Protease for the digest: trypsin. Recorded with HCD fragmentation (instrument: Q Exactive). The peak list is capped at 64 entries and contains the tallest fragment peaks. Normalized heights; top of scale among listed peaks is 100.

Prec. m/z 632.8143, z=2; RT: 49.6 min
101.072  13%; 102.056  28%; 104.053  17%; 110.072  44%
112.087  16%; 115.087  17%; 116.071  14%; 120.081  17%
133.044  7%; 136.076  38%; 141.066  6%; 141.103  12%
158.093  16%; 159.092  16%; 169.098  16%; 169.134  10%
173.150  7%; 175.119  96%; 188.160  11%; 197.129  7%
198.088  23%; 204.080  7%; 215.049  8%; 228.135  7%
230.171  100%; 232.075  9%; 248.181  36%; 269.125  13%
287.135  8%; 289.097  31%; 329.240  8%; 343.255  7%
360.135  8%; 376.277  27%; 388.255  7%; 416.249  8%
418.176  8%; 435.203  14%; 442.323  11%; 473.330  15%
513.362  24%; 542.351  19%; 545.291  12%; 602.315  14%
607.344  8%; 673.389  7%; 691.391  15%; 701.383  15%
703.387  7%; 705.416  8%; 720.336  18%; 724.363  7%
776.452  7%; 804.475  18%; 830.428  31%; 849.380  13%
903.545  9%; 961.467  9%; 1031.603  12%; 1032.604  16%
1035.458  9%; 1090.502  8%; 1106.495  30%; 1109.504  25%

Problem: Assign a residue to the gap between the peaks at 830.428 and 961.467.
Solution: Delta = 131.039; match: methionine (M) (residue mass 131.040).

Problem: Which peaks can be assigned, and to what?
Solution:
* 175.119 = y1 +R
* 435.203 = y3 +ME
* 720.336 = y6 +GVE
* 849.380 = y7 +E
* 416.249 = b1 +(tmt)-W
* 545.291 = b2 +E
* 602.315 = b3 +G
* 701.383 = b4 +V
* 830.428 = b5 +E
* 961.467 = b6 +M
* 1090.502 = b7 +E
* 158.093 = y1-NH3
* 287.135 = y2-NH3
* 418.176 = y3-NH3
* 388.255 = a1
* 673.389 = a4
* 102.056 = immonium E
* 104.053 = immonium M
* 112.087 = immonium R-NH3
* 159.092 = immonium W
* 230.171 = cleaved tag

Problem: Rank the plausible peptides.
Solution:
1) (tmt)-WEGVEMER	99%